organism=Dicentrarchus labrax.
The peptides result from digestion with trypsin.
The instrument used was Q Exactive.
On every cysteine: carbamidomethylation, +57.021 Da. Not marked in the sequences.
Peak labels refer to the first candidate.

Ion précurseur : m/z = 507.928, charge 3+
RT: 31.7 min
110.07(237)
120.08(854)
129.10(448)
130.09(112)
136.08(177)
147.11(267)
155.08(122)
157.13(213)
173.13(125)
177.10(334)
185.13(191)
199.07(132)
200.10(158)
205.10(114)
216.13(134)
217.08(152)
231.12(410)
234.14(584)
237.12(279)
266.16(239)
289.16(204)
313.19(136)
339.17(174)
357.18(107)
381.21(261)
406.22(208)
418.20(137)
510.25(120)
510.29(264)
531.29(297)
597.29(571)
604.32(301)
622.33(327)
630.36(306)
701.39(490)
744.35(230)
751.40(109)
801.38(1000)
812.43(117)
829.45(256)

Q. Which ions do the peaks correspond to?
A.
147.11: y1 +K
234.14: y2 +S
381.21: y3 +F
510.25: y4 +E
597.29: y5 +S
744.35: y6 +F
801.38: y7 +G
266.16: b2 +KH
622.33: b6
129.10: y1-H2O
130.09: y1-NH3
216.13: y2-H2O
604.32: b6-H2O
155.08: int PG
177.10: int GF-CO
199.07: int SE-H2O
205.10: int GF
217.08: int SE
357.18: int PGTT
110.07: imm(H)
120.08: imm(F)

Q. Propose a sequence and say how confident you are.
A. KHPGTTVGFSEFSK (secure)

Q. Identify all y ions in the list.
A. y1, y2, y3, y4, y5, y6 and y7.

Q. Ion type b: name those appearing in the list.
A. b2 and b6.

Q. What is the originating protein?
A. High mobility group protein B2 (A0A8P4G850), residues 29 to 42.